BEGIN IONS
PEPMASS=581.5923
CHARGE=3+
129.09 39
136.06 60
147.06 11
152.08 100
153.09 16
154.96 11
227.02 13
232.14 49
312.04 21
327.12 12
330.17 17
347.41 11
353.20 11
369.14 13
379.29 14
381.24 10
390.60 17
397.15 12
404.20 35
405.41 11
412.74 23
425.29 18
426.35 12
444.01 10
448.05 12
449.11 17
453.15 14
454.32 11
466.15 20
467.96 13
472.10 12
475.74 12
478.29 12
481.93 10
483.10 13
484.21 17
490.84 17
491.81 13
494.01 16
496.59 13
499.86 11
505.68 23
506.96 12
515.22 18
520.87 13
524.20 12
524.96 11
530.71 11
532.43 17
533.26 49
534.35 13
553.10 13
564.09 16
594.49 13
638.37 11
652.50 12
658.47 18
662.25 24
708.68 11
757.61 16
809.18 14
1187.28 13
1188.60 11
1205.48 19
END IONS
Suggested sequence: LPTKPETS[Phospho]FEEGDGR - low, 50%; LPTKPET[Phospho]SFEEGDGR - very low, 35%; LPT[Phospho]KPETSFEEGDGR - very low, 10%
Protein match: Liprin-beta-1 (Ppfibp1, Q8C8U0) | Taxon: Mus musculus | Precursor neutral mass: 1741.755 Da
Ion assignments for the first candidate: y2 = 232.14 | y3-NH3 = 330.17 | y4 = 404.20 | b8++ = 467.96 | y5-H2O = 515.22 | b9-H2O++ = 532.43 | y5 = 533.26 | y5 isotope = 534.35 | a6 = 638.37 | y11++ = 652.50 | y6 = 662.25 | y11-H3PO4 = 1205.48

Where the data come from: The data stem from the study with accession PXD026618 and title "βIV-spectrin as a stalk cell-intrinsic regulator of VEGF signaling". Sample species: Mus musculus. Experimental condition: material: endothelial cells; extract: phosphopeptide enrichment, Fe-NTA. Mass spectrometer used: Orbitrap Fusion Lumos. Fragment m/z values are accurate only to about 0.5.